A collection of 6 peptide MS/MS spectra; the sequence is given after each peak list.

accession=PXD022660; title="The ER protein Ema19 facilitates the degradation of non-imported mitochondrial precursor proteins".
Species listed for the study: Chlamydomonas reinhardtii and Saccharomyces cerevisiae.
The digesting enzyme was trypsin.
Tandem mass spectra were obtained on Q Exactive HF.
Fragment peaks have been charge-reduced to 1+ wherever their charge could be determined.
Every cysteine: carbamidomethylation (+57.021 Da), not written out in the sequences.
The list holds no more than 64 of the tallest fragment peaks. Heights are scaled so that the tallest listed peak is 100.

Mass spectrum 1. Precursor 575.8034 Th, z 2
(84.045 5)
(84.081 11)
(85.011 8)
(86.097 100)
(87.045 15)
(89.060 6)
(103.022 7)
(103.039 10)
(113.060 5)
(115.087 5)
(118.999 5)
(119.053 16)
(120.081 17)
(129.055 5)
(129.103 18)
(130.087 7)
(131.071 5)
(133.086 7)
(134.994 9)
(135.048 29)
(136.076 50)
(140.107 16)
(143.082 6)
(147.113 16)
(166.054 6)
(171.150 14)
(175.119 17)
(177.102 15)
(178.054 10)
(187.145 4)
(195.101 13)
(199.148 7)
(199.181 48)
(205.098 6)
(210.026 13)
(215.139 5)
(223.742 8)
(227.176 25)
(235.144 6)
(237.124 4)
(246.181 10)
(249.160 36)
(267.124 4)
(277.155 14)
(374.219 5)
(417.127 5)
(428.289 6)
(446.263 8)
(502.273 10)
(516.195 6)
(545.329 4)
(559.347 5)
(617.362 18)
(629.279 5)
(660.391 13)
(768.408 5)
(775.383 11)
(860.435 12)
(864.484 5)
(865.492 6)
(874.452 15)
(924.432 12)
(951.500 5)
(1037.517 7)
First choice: IYVDDADIVK [high, 99%]
Monoisotopic mass: 1149.5918 Da
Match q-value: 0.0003
Protein's organism: Saccharomyces cerevisiae
Observed mass: 1149.592 Da
Explained peaks:
84.081,imm K-NH3
86.097,imm L/I
129.103,y1-H2O+
130.087,y1-NH3+
136.076,imm Y
147.113,y1+
246.181,y2+
249.160,a2+
277.155,b2+
417.127,int. DDAD
545.329,y5+
775.383,y7+
874.452,y8+
1037.517,y9+

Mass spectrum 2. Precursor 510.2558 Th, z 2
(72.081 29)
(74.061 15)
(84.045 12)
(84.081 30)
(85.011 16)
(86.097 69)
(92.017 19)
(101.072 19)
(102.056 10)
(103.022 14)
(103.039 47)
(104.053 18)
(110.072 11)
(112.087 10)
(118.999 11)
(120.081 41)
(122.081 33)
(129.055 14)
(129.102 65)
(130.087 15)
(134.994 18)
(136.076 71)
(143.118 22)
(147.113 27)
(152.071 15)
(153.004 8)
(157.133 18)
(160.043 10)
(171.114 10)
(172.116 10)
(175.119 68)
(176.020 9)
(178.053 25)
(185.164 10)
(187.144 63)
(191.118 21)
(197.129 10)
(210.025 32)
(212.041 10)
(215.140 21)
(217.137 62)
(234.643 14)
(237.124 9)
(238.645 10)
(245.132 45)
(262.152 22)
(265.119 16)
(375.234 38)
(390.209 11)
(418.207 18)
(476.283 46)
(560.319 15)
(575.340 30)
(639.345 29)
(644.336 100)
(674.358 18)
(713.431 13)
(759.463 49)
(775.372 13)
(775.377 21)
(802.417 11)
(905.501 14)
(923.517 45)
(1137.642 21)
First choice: MLMPKEDR [fairly high, 90%]
Monoisotopic mass: 1018.4940 Da
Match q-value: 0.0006
Protein's organism: Saccharomyces cerevisiae
Observed mass: 1018.497 Da
Explained peaks:
84.045,imm E-H2O
84.081,imm K-NH3
86.097,imm L/I
102.056,imm E
104.053,imm M
112.087,imm R-NH3
175.119,y1+
217.137,a2+
245.132,b2+
644.336,y5+
775.377,y6+

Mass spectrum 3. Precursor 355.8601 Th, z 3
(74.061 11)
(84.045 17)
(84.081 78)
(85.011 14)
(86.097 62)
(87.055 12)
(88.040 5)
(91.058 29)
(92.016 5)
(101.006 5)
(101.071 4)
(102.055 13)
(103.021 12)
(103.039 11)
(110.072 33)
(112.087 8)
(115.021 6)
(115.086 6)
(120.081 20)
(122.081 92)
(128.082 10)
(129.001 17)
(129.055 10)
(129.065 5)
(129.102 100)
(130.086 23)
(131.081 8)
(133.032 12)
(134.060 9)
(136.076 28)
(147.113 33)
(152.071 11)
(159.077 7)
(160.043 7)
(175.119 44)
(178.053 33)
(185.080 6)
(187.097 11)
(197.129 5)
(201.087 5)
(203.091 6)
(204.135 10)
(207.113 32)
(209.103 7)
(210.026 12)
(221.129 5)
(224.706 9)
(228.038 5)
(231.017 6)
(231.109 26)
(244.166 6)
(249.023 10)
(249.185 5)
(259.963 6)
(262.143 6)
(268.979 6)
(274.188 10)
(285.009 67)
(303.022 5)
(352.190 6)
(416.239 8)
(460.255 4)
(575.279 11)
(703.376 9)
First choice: SFKKDDAVR [fairly high, 90%]
Monoisotopic mass: 1064.5615 Da
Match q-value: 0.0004
Protein's organism: Saccharomyces cerevisiae
Observed mass: 1064.558 Da
Explained peaks:
84.081,imm K-NH3
88.040,imm D
112.087,imm R-NH3
120.081,imm F
175.119,y1+
207.113,a2+
274.188,y2+
352.190,y6++
416.239,y7++
460.255,y4+
575.279,y5+
703.376,y6+

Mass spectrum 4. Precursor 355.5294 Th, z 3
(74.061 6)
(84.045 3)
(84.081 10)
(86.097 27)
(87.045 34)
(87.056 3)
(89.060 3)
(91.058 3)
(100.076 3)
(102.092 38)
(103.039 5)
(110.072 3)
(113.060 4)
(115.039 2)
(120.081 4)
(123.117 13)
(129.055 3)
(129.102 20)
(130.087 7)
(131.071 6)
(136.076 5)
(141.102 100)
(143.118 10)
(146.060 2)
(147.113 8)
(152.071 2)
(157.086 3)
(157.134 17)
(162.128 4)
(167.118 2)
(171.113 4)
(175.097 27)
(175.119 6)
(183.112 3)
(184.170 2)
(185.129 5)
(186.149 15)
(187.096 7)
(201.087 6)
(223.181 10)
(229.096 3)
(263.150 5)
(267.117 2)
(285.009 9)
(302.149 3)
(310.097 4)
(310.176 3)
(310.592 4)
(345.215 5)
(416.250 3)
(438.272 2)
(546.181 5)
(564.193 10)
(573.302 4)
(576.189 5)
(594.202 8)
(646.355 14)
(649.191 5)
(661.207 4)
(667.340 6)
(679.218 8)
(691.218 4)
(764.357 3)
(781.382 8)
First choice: VALNGGDKYK [high, 99%]
Monoisotopic mass: 1063.5662 Da
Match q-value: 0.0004
Protein's organism: Saccharomyces cerevisiae
Observed mass: 1063.566 Da
Explained peaks:
74.061,y1++
84.081,imm K-NH3
86.097,imm L/I
87.056,imm N
129.102,y1-H2O+
130.087,y1-NH3+
136.076,imm Y
143.118,a2+
147.113,y1+
171.113,b2+
310.176,y2+
438.272,y3+
667.340,y6+
764.357,y7-NH3+
781.382,y7+

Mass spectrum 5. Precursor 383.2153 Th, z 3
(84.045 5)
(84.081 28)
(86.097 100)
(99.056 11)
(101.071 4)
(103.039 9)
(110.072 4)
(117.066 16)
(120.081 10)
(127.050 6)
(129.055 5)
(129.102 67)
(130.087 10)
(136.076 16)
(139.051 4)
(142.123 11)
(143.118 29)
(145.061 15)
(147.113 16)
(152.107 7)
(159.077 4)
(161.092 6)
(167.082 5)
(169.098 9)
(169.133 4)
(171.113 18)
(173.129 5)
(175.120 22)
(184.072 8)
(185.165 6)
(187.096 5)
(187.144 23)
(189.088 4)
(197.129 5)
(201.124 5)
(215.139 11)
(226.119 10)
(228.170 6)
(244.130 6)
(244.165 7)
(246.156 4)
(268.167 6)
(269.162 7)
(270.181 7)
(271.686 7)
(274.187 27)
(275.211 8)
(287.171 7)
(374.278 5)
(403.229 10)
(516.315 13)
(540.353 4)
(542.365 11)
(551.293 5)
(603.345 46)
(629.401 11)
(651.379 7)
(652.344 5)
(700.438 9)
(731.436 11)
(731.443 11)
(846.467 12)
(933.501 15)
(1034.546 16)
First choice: LTSDKSLEVR [high, 99%]
Monoisotopic mass: 1146.6245 Da
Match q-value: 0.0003
Protein's organism: Saccharomyces cerevisiae
Observed mass: 1146.624 Da
Explained peaks:
84.045,imm E-H2O
84.081,imm K-NH3
86.097,imm L/I
175.120,y1+
187.144,a2+
197.129,b2-H2O+
215.139,b2+
274.187,y2+
403.229,y3+
516.315,y4+
603.345,y5+
731.443,y6+
846.467,y7+
933.501,y8+
1034.546,y9+

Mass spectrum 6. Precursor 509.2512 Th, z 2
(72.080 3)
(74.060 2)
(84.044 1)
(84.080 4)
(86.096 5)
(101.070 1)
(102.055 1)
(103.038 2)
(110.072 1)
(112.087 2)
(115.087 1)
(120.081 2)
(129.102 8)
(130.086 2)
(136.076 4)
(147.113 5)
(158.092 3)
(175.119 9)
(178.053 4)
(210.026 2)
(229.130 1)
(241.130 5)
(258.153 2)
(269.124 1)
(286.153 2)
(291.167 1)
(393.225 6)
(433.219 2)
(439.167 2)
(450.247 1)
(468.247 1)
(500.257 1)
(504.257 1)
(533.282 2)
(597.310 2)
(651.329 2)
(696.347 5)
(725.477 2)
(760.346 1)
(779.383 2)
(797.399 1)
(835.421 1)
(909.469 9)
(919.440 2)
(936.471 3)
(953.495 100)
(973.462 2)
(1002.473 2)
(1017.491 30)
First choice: TRYM(ox)FQR [fairly high, 90%]
Monoisotopic mass: 1016.4862 Da
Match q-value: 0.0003
Observed mass: 1016.488 Da
Explained peaks:
74.060,a1+
84.044,imm Q-NH3
101.070,imm Q
112.087,imm R-NH3
120.081,imm F
136.076,imm Y
158.092,y1-NH3+
175.119,y1+
241.130,b2-NH3+
258.153,b2+
286.153,y2-NH3+
393.225,a3+
433.219,y3-NH3+
450.247,y3+
504.257,b4-CH4SO+
533.282,y4-CH4SO+
651.329,b5-CH4SO+
696.347,y5-CH4SO+
760.346,y5+
779.383,b6-CH4SO+
1017.491,p+